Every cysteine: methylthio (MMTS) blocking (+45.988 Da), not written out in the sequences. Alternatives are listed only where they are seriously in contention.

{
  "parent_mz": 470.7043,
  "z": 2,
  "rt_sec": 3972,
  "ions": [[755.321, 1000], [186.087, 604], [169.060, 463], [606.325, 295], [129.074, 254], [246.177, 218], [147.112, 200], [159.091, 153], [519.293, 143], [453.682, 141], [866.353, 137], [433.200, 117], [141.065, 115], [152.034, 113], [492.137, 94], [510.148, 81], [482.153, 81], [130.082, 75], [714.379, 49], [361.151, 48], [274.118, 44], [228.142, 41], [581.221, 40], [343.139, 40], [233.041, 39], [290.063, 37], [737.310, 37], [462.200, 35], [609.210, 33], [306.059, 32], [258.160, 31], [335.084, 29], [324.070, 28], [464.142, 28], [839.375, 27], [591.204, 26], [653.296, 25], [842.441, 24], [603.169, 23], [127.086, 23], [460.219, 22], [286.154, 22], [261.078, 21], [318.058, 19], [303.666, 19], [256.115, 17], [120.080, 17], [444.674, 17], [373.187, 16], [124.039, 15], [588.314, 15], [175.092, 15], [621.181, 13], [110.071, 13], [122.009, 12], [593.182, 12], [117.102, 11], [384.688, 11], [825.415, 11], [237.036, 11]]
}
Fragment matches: 147.112 -> y1+, 159.091 -> W immonium, 169.060 -> b2-NH3+, 186.087 -> b2+, 237.036 -> int. CS, 246.177 -> y2+, 258.160 -> int. WV-CO, 274.118 -> int. SW, 286.154 -> int. WV, 303.666 -> y5++, 306.059 -> int. CSS-H2O, 318.058 -> b3-NH3+, 324.070 -> int. CSS, 335.084 -> b3+, 343.139 -> int. SSW-H2O, 361.151 -> int. SSW, 373.187 -> int. SWV, 460.219 -> int. SSWV, 510.148 -> int. CSSW, 519.293 -> y4+, 588.314 -> y5-H2O+, 606.325 -> y5+, 737.310 -> y6-H2O+, 755.321 -> y6+, 866.353 -> y7-NH3+
Leading candidate: GQCSSWVK (0.98)
Explained intensity: 70%
Bond coverage: 5 of 7
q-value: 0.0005
Source protein: F-BAR domain-containing protein (HPBE_LOCUS9834, A0A3P7ZEG5)
Location: 475-482
Observed mass: 939.394 Da

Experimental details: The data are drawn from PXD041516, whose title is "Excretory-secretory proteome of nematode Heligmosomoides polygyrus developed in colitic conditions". organism=Heligmosomoides polygyrus bakeri. The study compares the excretory-secretory proteins of Heligmosomoides polygyrus bakeri fourth-stage larvae, males and females, that developed in mice with dextran sulphate sodium-induced colitis or in untreated control mice. Larvae were collected six days after infection, cultured by sex, and their secreted proteins identified by LC-MS/MS. Conditions of this sample: material: excretory-secretory products; time: L4 stage (6 days post infection). Digestion of the proteins employed trypsin. Acquisition instrument: LTQ Orbitrap Elite.